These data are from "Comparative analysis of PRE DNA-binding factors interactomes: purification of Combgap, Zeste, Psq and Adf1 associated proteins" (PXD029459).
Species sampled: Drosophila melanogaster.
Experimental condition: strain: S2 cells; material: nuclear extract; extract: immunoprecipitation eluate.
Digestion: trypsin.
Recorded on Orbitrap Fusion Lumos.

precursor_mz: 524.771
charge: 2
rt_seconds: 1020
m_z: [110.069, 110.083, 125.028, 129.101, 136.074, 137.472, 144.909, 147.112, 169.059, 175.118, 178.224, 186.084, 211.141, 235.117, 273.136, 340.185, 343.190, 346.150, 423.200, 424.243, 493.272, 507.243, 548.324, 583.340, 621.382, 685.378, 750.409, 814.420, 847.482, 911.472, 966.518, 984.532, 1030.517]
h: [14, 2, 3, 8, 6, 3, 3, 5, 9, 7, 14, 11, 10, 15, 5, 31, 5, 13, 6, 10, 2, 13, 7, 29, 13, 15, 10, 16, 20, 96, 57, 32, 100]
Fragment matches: 175.118 is y1 | 548.324 is y4 | 685.378 is y5 | 343.190 is y5(2+) | 814.420 is y6 | 911.472 is y7 | 235.117 is b2 | 621.382 is y5-64 | 346.150 is b3-18 | 110.069 is imm(H)
Best hit: HPEHLM[+15.9949]LR
Reliability: very high
Modified residues: oxidation on M6
Molecular formula: C45H73N15O12S
Backbone bonds with an ion: 5 of 7
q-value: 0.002
Protein: Protein ref(2)P (ref(2)P, P14199)
Position in protein: 160-167
Organism: Drosophila melanogaster
Precursor neutral mass: 1047.527 Da
Residues whose order the peaks leave open: L5-L7